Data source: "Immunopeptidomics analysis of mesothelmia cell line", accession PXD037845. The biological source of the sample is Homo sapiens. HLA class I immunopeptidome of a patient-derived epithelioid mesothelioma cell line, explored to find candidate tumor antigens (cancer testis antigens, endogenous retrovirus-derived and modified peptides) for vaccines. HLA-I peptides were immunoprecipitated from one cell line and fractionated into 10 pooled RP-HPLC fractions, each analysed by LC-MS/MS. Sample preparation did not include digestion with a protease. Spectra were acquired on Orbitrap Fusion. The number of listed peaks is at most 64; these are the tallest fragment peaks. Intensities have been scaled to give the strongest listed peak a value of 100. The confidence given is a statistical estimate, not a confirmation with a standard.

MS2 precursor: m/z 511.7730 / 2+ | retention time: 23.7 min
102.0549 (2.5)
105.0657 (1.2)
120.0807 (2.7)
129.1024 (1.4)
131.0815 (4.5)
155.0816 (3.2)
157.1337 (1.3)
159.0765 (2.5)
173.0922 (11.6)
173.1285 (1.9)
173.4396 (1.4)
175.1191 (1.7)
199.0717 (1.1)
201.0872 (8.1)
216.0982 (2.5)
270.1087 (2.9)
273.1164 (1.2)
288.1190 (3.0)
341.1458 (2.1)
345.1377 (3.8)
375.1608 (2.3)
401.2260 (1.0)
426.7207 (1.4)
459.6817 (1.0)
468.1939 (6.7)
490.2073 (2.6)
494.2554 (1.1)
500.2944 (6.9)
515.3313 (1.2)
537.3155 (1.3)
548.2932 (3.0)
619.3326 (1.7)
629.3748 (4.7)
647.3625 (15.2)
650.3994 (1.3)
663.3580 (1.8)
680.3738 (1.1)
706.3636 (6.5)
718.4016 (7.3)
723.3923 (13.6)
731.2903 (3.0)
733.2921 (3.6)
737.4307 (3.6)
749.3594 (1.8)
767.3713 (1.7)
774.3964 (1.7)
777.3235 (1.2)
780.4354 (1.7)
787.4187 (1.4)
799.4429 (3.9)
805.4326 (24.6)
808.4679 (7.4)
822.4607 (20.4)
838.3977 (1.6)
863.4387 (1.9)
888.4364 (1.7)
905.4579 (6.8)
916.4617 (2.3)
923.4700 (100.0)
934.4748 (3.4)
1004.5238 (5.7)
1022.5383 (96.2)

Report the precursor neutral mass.
First m/z − 1.00728, then × 2: 1021.531 Da.

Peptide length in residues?
Peptide length = 9 residues.

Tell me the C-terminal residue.
The residue is valine (V).

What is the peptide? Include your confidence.
AESAFSRRV (0.99)

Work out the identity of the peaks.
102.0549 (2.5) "immonium E"
105.0657 (1.2) "?"
120.0807 (2.7) "immonium F"
129.1024 (1.4) "?"
131.0815 (4.5) "?"
155.0816 (3.2) "?"
157.1337 (1.3) "?"
159.0765 (2.5) "?"
173.0922 (11.6) "a2"
173.1285 (1.9) "?"
173.4396 (1.4) "?"
175.1191 (1.7) "?"
199.0717 (1.1) "?"
201.0872 (8.1) "b2"
216.0982 (2.5) "?"
270.1087 (2.9) "b3-H2O"
273.1164 (1.2) "?"
288.1190 (3.0) "b3"
341.1458 (2.1) "b4-H2O"
345.1377 (3.8) "?"
375.1608 (2.3) "?"
401.2260 (1.0) "?"
426.7207 (1.4) "?"
459.6817 (1.0) "?"
468.1939 (6.7) "?"
490.2073 (2.6) "?"
494.2554 (1.1) "?"
500.2944 (6.9) "y4-NH3"
515.3313 (1.2) "?"
537.3155 (1.3) "?"
548.2932 (3.0) "?"
619.3326 (1.7) "?"
629.3748 (4.7) "?"
647.3625 (15.2) "y5-NH3"
650.3994 (1.3) "?"
663.3580 (1.8) "?"
680.3738 (1.1) "?"
706.3636 (6.5) "?"
718.4016 (7.3) "y6-NH3"
723.3923 (13.6) "?"
731.2903 (3.0) "?"
733.2921 (3.6) "?"
737.4307 (3.6) "?"
749.3594 (1.8) "b7"
767.3713 (1.7) "?"
774.3964 (1.7) "?"
777.3235 (1.2) "?"
780.4354 (1.7) "?"
787.4187 (1.4) "?"
799.4429 (3.9) "?"
805.4326 (24.6) "y7-NH3"
808.4679 (7.4) "?"
822.4607 (20.4) "y7"
838.3977 (1.6) "?"
863.4387 (1.9) "?"
888.4364 (1.7) "b8-NH3"
905.4579 (6.8) "b8"
916.4617 (2.3) "?"
923.4700 (100.0) "?"
934.4748 (3.4) "y8-NH3"
1004.5238 (5.7) "?"
1022.5383 (96.2) "p"

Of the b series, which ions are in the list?
b2, b3, b7 and b8.

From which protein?
Zinc finger protein 618 (ZNF618, Q5T7W0), residues 362 to 370.

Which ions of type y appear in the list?
y7.